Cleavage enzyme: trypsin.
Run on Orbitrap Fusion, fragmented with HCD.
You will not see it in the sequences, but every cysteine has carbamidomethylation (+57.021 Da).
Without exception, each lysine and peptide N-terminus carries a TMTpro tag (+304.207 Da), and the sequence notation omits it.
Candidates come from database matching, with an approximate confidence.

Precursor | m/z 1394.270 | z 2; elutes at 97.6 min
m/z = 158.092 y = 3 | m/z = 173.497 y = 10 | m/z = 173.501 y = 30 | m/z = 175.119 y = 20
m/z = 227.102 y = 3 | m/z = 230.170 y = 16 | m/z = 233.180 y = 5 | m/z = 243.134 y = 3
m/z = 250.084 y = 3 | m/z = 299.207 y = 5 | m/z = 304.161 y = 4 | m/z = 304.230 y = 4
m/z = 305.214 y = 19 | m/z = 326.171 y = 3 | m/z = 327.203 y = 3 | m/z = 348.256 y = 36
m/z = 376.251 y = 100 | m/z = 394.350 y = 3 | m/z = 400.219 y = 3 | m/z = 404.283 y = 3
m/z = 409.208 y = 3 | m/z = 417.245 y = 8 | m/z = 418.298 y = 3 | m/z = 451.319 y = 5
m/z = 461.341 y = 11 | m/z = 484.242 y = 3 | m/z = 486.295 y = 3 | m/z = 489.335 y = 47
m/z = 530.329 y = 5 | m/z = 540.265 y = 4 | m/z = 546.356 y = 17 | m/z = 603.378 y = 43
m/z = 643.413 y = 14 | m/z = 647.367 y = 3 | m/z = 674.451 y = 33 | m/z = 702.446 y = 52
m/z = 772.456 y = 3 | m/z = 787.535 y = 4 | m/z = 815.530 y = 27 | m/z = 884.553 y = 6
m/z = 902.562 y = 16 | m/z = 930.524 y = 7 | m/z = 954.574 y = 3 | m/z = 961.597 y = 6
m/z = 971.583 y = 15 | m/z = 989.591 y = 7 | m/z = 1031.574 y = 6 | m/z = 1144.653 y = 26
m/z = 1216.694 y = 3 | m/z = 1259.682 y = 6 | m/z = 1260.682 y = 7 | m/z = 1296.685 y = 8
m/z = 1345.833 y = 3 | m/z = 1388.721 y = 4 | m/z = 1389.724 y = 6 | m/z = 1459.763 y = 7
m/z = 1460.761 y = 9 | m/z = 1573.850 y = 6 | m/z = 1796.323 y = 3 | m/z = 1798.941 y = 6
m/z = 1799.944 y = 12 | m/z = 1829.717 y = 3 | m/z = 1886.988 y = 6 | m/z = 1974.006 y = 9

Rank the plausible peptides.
{"AIGGVISSPELAEDLTGTEILLER": 0.99}

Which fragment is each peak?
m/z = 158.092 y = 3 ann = y1-NH3+ | m/z = 173.497 y = 10 ann = ? | m/z = 173.501 y = 30 ann = ? | m/z = 175.119 y = 20 ann = y1+
m/z = 227.102 y = 3 ann = PE internal | m/z = 230.170 y = 16 ann = ? | m/z = 233.180 y = 5 ann = ? | m/z = 243.134 y = 3 ann = EL internal
m/z = 250.084 y = 3 ann = ? | m/z = 299.207 y = 5 ann = ? | m/z = 304.161 y = 4 ann = y2+ | m/z = 304.230 y = 4 ann = ?
m/z = 305.214 y = 19 ann = tag ion | m/z = 326.171 y = 3 ann = ? | m/z = 327.203 y = 3 ann = IGGV internal | m/z = 348.256 y = 36 ann = a1+
m/z = 376.251 y = 100 ann = b1+ | m/z = 394.350 y = 3 ann = ? | m/z = 400.219 y = 3 ann = y3-NH3+ | m/z = 404.283 y = 3 ann = ?
m/z = 409.208 y = 3 ann = ? | m/z = 417.245 y = 8 ann = y3+ | m/z = 418.298 y = 3 ann = ? | m/z = 451.319 y = 5 ann = ?
m/z = 461.341 y = 11 ann = a2+ | m/z = 484.242 y = 3 ann = ? | m/z = 486.295 y = 3 ann = ? | m/z = 489.335 y = 47 ann = b2+
m/z = 530.329 y = 5 ann = y4+ | m/z = 540.265 y = 4 ann = PELAE internal | m/z = 546.356 y = 17 ann = b3+ | m/z = 603.378 y = 43 ann = b4+
m/z = 643.413 y = 14 ann = y5+ | m/z = 647.367 y = 3 ann = ? | m/z = 674.451 y = 33 ann = a5+ | m/z = 702.446 y = 52 ann = b5+
m/z = 772.456 y = 3 ann = y6+ | m/z = 787.535 y = 4 ann = a6+ | m/z = 815.530 y = 27 ann = b6+ | m/z = 884.553 y = 6 ann = b7-H2O+
m/z = 902.562 y = 16 ann = b7+ | m/z = 930.524 y = 7 ann = y8+ | m/z = 954.574 y = 3 ann = ? | m/z = 961.597 y = 6 ann = a8+
m/z = 971.583 y = 15 ann = b8-H2O+ | m/z = 989.591 y = 7 ann = b8+ | m/z = 1031.574 y = 6 ann = y9+ | m/z = 1144.653 y = 26 ann = y10+
m/z = 1216.694 y = 3 ann = ? | m/z = 1259.682 y = 6 ann = y11+ | m/z = 1260.682 y = 7 ann = y11+ isotope | m/z = 1296.685 y = 8 ann = ?
m/z = 1345.833 y = 3 ann = ? | m/z = 1388.721 y = 4 ann = y12+ | m/z = 1389.724 y = 6 ann = y12+ isotope | m/z = 1459.763 y = 7 ann = y13+
m/z = 1460.761 y = 9 ann = y13+ isotope | m/z = 1573.850 y = 6 ann = ? | m/z = 1796.323 y = 3 ann = ? | m/z = 1798.941 y = 6 ann = y16+
m/z = 1799.944 y = 12 ann = y16+ isotope | m/z = 1829.717 y = 3 ann = ? | m/z = 1886.988 y = 6 ann = ? | m/z = 1974.006 y = 9 ann = ?

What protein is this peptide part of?
Spectrin alpha chain, erythrocytic 1 (Spta1, D4A678), residues 1305 to 1328.

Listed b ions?
b1, b2, b3, b4, b5, b6, b7 and b8.

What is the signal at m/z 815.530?
The signal at m/z 815.530 corresponds to b6+, namely the first 6 residues (AIGGVI), charge 1+.

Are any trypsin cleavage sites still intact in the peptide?
No missed cleavages.